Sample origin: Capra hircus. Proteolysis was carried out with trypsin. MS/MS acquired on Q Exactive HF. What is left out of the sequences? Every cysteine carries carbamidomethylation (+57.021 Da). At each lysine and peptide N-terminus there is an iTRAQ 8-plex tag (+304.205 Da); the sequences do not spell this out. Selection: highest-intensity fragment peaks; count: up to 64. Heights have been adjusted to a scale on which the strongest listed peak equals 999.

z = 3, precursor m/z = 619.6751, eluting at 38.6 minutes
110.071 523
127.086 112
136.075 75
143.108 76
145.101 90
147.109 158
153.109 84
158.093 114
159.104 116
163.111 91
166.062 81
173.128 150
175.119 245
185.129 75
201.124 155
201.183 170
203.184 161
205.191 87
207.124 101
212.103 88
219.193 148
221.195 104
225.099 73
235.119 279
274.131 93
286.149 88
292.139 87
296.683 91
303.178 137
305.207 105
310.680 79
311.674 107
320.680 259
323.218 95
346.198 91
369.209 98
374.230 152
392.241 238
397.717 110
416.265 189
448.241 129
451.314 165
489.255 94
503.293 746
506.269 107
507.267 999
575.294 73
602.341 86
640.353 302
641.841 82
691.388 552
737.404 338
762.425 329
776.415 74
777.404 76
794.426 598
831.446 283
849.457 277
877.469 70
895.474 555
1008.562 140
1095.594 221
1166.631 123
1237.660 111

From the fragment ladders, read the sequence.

At charge 3+, a precursor m/z of 619.6751 gives a neutral mass of 1856.003 Da.

y ladder as read from the C-terminus, with water plus a proton (19.018) as the base:
y1 175.119: +156.101 = R
y? 303.178: +128.059 = possibly Q, or A + G (order not shown)
y? 416.265: +113.087 = L/I
y? 503.293: +87.028 = S
y? 640.353: +137.060 = H
y? 737.404: +97.051 = P
y? 794.426: +57.022 = G
y? 895.474: +101.048 = T
y? 1008.562: +113.088 = L/I
y? 1095.594: +87.032 = S
y? 1166.631: +71.037 = A
y? 1237.660: +71.029 = A
Remaining mass between the last y ion and MH+: 619.35 = a stretch of undetermined residues

b ions, from the N-terminus, starting at a proton (1.007):
b1 392.241: +391.234 = S with the terminal +304.21
b2 507.267: +115.026 = a mass that would fit D
b4 691.388: +184.121 = possibly A + L/I (order not shown)
b5 762.425: +71.037 = A
b6 849.457: +87.032 = S

Joining the ladders at b 507.267 and y 1237.660: 113.09 = L/I

From these steps alone: S<115.026>LAASLTGPHSL<128.059>R. L stands for leucine or isoleucine, which have the same mass.

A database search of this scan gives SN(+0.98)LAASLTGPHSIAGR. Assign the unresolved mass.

115.026: N(+0.98), 115.027 by calculation
128.059: AG, 128.059 by calculation
Peptide mass: 1856.006 Da (calculated).

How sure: 99%
Marked peaks:
110.071: H immonium
158.093: y1-NH3
173.128: int(SL-CO)
175.119: y1
185.129: int(LA)
201.124: int(SL)
207.124: int(PH-CO)
225.099: int(HS)
235.119: int(PH)
286.149: y3-NH3
292.139: int(GPH)
303.178: y3
311.674: y6-H2O 2+
320.680: y6 2+
369.209: y7 2+
392.241: b1
397.717: y8 2+
416.265: y4
448.241: y9 2+
489.255: b2-H2O
503.293: y5
506.269: int(PHSIA)
507.267: b2
575.294: y12-NH3 2+
602.341: b3-H2O
640.353: y6
691.388: b4
737.404: y7
762.425: b5
776.415: y8-H2O
777.404: y8-NH3
794.426: y8
831.446: b6-H2O
849.457: b6
877.469: y9-H2O
895.474: y9
1008.562: y10
1095.594: y11
1166.631: y12
1237.660: y13